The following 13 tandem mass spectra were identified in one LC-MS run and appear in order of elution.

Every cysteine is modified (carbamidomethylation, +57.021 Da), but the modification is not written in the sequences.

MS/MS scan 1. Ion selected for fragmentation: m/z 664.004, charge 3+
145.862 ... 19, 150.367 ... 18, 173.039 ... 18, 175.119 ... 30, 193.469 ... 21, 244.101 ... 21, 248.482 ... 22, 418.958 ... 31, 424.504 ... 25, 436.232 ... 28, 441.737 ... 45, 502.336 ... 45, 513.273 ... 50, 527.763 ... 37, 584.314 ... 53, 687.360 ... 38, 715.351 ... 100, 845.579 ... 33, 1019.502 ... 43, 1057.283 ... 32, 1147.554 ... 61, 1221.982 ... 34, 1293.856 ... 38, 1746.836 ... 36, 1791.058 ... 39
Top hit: RLNEAMKGAGTDEDTLIR
Est. probability: 0.90
Mods: none | Observed mass: 1988.990 Da
Peak annotations:
175.119: y1
441.737: b8-H2O^2
502.336: y4
513.273: b4
584.314: b5
687.360: a6
715.351: b6
1019.502: y9
1147.554: y11

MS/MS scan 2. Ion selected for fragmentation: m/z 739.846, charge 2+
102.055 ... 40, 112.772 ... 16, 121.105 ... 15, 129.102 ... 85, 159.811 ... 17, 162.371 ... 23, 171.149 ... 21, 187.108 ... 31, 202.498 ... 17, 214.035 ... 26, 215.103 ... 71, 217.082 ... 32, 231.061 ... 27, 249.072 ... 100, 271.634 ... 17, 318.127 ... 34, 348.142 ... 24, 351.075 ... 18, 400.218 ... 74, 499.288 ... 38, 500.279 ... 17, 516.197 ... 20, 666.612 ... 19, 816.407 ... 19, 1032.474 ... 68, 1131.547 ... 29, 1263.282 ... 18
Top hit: DGKVVSETSEVVDD
Est. probability: 0.90
Mods: none | Observed mass: 1477.677 Da
Peak annotations:
102.055: imm E
187.108: internal-VS
215.103: internal-VD
217.082: internal-SE
231.061: y2-H2O
249.072: y2
318.127: internal-SET
348.142: y3
400.218: b4
499.288: b5
816.407: b8
1032.474: b10
1131.547: b11

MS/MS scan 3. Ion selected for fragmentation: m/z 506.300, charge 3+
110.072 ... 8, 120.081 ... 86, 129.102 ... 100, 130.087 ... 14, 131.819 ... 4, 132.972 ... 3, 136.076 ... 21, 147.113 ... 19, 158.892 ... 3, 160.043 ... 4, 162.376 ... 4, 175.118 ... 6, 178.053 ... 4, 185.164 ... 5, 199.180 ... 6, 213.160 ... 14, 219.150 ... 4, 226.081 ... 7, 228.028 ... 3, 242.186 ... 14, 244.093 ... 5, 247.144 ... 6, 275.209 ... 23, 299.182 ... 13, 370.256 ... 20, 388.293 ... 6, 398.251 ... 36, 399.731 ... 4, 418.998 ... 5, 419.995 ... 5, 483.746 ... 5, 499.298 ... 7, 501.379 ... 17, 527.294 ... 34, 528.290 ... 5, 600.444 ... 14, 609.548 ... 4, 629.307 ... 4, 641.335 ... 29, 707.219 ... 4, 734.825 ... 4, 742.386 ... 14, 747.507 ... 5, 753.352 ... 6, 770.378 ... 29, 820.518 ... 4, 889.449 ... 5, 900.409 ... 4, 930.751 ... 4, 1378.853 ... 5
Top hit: RAAVENEFVLLKK
Est. probability: 0.99
Mods: none | Taxon: Salmo salar | Observed mass: 1515.878 Da
Peak annotations:
120.081: imm F
129.102: y1-H2O
130.087: y1-NH3
147.113: y1
185.164: internal-VL-CO
213.160: internal-VL
219.150: internal-FV-CO
226.081: internal-EN-H2O
242.186: internal-LK
244.093: internal-EN
247.144: internal-FV
275.209: y2
299.182: b3
370.256: a4
388.293: y3
398.251: b4
499.298: a5
501.379: y4
527.294: b5
600.444: y5
641.335: b6
742.386: a7
747.507: y6
753.352: b7-NH3
770.378: b7

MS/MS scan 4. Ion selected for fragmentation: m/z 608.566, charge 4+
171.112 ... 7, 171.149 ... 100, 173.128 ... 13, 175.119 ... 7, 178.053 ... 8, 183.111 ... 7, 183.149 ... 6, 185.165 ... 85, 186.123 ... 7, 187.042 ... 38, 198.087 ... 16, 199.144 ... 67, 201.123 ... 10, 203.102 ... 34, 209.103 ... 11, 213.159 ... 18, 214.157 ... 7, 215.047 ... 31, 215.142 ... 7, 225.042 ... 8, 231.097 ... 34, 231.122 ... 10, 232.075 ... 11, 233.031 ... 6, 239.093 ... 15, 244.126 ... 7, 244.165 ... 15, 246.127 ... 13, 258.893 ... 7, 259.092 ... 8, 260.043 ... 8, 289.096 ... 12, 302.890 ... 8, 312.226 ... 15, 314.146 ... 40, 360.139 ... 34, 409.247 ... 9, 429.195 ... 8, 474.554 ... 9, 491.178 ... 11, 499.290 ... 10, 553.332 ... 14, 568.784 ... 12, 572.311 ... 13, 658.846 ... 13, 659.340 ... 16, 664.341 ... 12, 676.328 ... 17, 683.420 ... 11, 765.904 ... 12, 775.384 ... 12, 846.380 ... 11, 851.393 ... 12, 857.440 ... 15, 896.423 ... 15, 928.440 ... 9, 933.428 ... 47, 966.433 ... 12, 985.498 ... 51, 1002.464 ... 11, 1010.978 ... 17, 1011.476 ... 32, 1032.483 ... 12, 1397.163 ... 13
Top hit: VVIVTEEMVDGKVVSSSETKHAS
Est. probability: 0.90
Mods: none | Taxon: Salmo salar | Observed mass: 2430.235 Da
Peak annotations:
171.149: a2
199.144: b2
312.226: b3
314.146: y3
360.139: internal-TEE
491.178: internal-TEEM
658.846: y13^2
765.904: y15^2
846.380: y8
933.428: y9
1002.464: y19-NH3^2
1010.978: y19^2
1011.476: y19^2 iso1
1032.483: y10

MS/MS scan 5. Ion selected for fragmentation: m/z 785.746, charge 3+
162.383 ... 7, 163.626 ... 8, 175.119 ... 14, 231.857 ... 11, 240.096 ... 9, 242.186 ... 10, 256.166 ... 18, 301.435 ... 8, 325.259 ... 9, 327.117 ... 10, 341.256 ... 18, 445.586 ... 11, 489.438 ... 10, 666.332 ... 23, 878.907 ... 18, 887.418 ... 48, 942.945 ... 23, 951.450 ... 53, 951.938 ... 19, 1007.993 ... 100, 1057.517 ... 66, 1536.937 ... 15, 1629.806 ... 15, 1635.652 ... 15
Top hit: IKVLQQQADEAEERAETLQR
Est. probability: 0.90
Mods: none | Observed mass: 2354.216 Da
Peak annotations:
175.119: y1
242.186: b2
341.256: b3
666.332: y11^2
878.907: y15-NH3^2
887.418: y15^2
942.945: y16-NH3^2
951.450: y16^2
1007.993: y17^2

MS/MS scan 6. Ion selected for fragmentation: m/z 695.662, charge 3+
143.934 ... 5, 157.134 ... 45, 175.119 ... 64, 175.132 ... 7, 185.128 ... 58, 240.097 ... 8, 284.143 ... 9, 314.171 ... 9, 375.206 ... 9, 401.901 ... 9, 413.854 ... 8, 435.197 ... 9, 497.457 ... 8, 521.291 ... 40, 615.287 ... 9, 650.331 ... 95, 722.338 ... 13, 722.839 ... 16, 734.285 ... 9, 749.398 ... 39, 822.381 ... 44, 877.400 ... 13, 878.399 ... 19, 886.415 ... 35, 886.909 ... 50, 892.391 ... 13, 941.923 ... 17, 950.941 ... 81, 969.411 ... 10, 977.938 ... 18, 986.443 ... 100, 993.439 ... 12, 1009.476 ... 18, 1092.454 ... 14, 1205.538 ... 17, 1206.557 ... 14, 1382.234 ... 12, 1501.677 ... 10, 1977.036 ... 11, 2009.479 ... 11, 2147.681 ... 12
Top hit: LAEQAERYDEMVESMKR
Est. probability: 0.99
Mods: none | Observed mass: 2083.964 Da
Peak annotations:
157.134: a2
175.119: y1
185.128: b2
314.171: b3
375.206: y6^2
435.197: internal-RYD
521.291: y4
650.331: y5
722.338: y11^2
722.839: y11^2 iso1
749.398: y6
822.381: y13^2
877.400: y14-H2O^2
886.415: y14^2
886.909: y14^2 iso1
941.923: y15-H2O^2
950.941: y15^2
977.938: y16-NH3^2
986.443: y16^2
1009.476: y8
1205.538: b10

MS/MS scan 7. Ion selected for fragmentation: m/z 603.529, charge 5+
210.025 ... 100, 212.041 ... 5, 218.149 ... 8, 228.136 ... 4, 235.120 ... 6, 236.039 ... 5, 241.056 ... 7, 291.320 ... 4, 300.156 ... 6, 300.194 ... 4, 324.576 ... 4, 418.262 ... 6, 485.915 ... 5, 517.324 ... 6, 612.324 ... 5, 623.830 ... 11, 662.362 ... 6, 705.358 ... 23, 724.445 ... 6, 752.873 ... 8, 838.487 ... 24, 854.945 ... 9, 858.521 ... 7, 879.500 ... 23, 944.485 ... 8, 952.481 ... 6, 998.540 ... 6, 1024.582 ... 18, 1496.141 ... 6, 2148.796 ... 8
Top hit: SVIIRNINNPAIADIYTEHPHQVTVAK
Est. probability: 0.90
Mods: none | Taxon: Salmo salar | Observed mass: 3012.609 Da
Peak annotations:
218.149: y2
300.156: internal-IAD
300.194: b3
418.262: y4
517.324: y5
623.830: y11^2
662.362: internal-PHQVTV
705.358: y12^2
854.945: y15^2
879.500: y8
998.540: y9-H2O
1024.582: b9

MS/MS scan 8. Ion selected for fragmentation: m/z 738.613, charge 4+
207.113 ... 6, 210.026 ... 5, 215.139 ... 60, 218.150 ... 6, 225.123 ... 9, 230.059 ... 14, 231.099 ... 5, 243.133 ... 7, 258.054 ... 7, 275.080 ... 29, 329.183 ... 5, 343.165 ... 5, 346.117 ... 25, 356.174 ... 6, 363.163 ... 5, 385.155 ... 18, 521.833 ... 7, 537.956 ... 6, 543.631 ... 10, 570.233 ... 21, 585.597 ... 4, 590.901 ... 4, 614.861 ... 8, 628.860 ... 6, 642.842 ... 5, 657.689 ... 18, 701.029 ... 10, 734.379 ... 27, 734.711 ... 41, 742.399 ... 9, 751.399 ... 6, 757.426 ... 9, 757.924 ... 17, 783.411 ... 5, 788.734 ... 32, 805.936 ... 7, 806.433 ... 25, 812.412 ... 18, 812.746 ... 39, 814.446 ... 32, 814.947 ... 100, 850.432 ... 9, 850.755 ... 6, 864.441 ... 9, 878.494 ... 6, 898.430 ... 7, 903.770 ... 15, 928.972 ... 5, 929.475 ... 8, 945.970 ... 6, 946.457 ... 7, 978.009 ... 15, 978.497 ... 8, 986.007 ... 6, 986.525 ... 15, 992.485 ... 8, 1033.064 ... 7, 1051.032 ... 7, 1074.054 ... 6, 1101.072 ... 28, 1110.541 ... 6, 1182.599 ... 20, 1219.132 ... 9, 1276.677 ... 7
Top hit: EICNAYTELNDPVRQRELFEQQAK
Est. probability: 0.90
Mods: only the fixed ones | Taxon: Salmo salar | Observed mass: 2950.423 Da
Peak annotations:
215.139: a2
218.150: y2
225.123: b2-H2O
243.133: b2
275.080: internal-CN
329.183: y3-NH3
346.117: internal-CNA
385.155: b3-H2O
543.631: y13^3
570.233: b5-H2O
657.689: y16^3
734.379: y18^3
734.711: y18^3 iso1
757.426: y12-H2O^2
788.734: y19^3
805.936: y13-H2O^2
806.433: y13-NH3^2
812.412: y20^3
812.746: y20^3 iso1
814.947: y13^2
850.432: y21^3
903.770: y22^3
929.475: y15^2
986.007: y16^2
992.485: y8
1101.072: y18^2
1182.599: y19^2
1276.677: y10

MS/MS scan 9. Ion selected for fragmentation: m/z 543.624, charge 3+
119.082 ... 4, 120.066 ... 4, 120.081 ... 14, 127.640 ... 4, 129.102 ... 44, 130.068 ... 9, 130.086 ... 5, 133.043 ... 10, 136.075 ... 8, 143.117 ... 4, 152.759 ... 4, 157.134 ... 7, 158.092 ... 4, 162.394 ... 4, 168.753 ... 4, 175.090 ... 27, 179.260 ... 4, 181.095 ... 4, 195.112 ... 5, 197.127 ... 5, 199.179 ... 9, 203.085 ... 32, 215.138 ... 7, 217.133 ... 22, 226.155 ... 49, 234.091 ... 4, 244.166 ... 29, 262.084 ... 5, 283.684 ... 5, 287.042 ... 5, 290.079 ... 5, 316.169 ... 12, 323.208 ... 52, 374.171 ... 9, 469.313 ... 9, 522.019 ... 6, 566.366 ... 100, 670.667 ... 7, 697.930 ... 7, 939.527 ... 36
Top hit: MAILTCPFEPPKPK
Est. probability: 0.90
Mods: only the fixed ones | Observed mass: 1627.850 Da
Peak annotations:
120.081: imm F
129.102: y1-H2O
130.086: y1-NH3
133.043: imm C(cam)
175.090: a2
195.112: internal-PP
197.127: internal-LT-H2O
203.085: b2
215.138: internal-LT
226.155: y2-H2O
234.091: internal-TC-CO
244.166: y2
262.084: internal-TC
283.684: y5^2
316.169: b3
323.208: internal-PPK
374.171: internal-PFE
469.313: y4
566.366: y5
939.527: y8

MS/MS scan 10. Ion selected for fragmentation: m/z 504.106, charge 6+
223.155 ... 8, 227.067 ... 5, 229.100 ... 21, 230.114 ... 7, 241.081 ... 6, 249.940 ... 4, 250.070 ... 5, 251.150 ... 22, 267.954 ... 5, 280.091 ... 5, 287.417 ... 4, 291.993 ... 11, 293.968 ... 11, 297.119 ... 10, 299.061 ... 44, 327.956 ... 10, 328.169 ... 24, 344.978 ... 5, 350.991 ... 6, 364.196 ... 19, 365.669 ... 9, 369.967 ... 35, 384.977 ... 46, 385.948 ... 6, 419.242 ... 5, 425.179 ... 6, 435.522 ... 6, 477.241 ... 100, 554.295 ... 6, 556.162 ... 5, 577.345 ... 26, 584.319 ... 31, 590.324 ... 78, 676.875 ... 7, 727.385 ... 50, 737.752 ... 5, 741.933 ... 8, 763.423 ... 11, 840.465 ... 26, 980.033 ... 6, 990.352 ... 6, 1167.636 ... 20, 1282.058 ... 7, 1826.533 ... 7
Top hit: VTQGQEPAHLMSLFKGKPMVIHLGGTSR
Est. probability: 0.90
Mods: none | Observed mass: 3018.592 Da
Peak annotations:
223.155: internal-HL-CO
229.100: internal-PM
230.114: internal-TQ
251.150: internal-HL
328.169: internal-PMV
364.196: y7^2
419.242: internal-PAHL
477.241: y5
584.319: y11^2
590.324: y6
676.875: y13^2
727.385: y7
840.465: y8
980.033: y18^2
1167.636: y11

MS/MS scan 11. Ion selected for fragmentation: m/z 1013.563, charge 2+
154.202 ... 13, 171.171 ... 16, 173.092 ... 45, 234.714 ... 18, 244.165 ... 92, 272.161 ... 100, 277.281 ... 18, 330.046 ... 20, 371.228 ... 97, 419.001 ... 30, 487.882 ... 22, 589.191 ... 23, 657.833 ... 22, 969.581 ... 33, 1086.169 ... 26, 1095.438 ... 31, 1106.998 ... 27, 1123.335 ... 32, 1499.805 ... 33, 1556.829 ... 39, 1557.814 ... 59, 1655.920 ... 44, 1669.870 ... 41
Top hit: TAVVVGTVTDDVRIQDIPK
Est. probability: 0.90
Mods: none | Observed mass: 2025.111 Da
Peak annotations:
173.092: b2
244.165: y2
272.161: b3
371.228: b4
1499.805: y13
1556.829: y14
1669.870: b16

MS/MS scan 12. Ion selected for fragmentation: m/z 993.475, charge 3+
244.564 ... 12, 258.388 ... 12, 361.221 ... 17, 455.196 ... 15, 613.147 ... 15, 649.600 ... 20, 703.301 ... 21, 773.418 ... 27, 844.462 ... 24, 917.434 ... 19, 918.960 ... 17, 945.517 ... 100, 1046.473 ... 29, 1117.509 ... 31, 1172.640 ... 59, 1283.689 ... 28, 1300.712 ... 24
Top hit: SSQREDTLEACCGALQNLTANQGIVSR
Est. probability: 0.90
Mods: only the fixed ones | Taxon: Salmo salar | Observed mass: 2977.403 Da
Peak annotations:
361.221: y3
703.301: b6
773.418: y7
844.462: y8
917.434: b8
945.517: y9
1046.473: b9
1117.509: b10
1172.640: y11
1283.689: y12-NH3
1300.712: y12

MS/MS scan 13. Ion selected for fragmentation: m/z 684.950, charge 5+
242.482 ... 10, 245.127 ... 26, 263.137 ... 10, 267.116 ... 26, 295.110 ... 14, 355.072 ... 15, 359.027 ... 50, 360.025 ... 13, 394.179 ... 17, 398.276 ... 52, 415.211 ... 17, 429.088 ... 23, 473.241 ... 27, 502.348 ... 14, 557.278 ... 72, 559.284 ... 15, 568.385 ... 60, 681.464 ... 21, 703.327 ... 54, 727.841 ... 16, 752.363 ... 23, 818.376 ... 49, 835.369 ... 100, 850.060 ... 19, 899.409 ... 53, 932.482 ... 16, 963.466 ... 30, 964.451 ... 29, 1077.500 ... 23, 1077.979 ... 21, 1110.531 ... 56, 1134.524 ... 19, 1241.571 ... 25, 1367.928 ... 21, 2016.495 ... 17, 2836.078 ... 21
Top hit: GIKVVAINDPFIDLQYMVYMFKYDSTHGR
Est. probability: 0.90
Mods: none | Observed mass: 3419.714 Da
Peak annotations:
245.127: internal-PF
263.137: internal-VY
267.116: internal-YM-CO
295.110: internal-YM
394.179: internal-YMV
398.276: b4
473.241: internal-DPFI
557.278: y5
568.385: b6
681.464: b7
752.363: y12^2
835.369: y7
899.409: y14^2
963.466: y8
1077.500: y17^2
1110.531: y9
1241.571: y10

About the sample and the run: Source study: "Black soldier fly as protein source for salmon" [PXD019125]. organism=Salmo salar. Sample conditions: material: skin mucus; time: 7 weeks of feeding. The peptides come from proteins digested with trypsin. Run on Q Exactive, fragmented with HCD.